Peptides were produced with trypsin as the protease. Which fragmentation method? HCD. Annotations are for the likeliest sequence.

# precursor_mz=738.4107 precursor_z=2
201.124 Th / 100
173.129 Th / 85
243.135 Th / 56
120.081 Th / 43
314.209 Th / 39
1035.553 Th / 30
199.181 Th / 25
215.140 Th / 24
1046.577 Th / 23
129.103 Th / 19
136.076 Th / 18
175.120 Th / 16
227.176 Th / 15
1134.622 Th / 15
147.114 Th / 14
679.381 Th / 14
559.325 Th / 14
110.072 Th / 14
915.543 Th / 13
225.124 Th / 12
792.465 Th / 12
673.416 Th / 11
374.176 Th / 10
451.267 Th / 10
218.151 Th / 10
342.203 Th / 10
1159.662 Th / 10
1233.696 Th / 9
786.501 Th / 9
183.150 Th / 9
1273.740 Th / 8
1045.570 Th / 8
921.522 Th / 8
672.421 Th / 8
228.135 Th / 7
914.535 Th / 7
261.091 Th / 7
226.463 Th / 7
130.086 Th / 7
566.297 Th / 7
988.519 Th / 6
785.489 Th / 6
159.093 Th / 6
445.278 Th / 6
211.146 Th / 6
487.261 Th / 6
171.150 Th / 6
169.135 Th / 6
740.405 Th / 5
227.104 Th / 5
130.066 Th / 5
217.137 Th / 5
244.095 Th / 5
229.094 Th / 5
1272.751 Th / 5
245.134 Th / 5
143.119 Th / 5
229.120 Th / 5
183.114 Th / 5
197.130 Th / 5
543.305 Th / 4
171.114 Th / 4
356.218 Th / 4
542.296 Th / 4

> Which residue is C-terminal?
Residue: arginine (R).

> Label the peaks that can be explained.
* 136.076 = imm(Y)
* 175.120 = y1
* 215.140 = a2
* 225.124 = b2-H2O
* 243.135 = b2
* 314.209 = a3
* 342.203 = b3
* 356.218 = internal-EIL
* 451.267 = y3
* 566.297 = y4
* 679.381 = y5
* 792.465 = y6
* 1035.553 = y8
* 1134.622 = y9
* 1233.696 = y10

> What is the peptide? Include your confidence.
LEVVNEILDYLR
Confidence in the match: 99%
Alternative assignments: nothing close